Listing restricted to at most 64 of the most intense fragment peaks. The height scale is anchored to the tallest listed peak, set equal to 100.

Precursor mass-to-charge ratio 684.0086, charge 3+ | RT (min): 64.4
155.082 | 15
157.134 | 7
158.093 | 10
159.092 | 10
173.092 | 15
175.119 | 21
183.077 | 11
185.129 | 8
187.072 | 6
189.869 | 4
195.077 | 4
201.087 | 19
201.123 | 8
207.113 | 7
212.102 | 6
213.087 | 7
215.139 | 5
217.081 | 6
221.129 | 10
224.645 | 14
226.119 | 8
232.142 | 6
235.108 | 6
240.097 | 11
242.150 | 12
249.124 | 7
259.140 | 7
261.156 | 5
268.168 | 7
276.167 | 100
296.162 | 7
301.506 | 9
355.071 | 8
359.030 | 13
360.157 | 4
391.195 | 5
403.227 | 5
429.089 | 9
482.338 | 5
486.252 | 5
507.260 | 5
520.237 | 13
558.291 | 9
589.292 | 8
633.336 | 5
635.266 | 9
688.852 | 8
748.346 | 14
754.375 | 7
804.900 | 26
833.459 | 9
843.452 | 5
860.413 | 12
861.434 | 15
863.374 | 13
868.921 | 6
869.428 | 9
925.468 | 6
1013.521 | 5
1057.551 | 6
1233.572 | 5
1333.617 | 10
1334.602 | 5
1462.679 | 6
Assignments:
175.119,y1
276.167,y2
391.195,y3
520.237,y4
635.266,y5
748.346,y6
863.374,y7
754.375,y12(2+)
804.900,y13(2+)
868.921,y14(2+)
925.468,y15(2+)
201.087,b2
158.093,y1-17
259.140,y2-17
860.413,y14-17(2+)
183.077,b2-18
296.162,b3-18
173.092,a2
157.134,AL-28 internal
185.129,AL internal
217.081,DT internal
221.129,TF-28 internal
242.150,LQ internal
249.124,TF internal
869.428,y14(2+) M+1
Best hit: EALQTFLRDLDLDEDTR
Match probability: 99%
Calculated monoisotopic mass: 2049.0015 Da
Matched intensity: 55%
Backbone bonds with an ion: 11 of 16
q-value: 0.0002
Protein match: Histidine--tRNA ligase (hisS, A0ABY6I290)
Protein positions: 179-195
Protein's organism: Streptomyces peucetius
Observed mass: 2049.004 Da
Stretches of unproven order: E1-A2, F6-L10

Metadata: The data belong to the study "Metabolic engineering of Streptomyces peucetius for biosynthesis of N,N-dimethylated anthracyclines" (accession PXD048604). Taxonomy: Streptomyces peucetius subsp. caesius. Digest: trypsin. MS2 spectra: HCD, acquired on Q Exactive HF.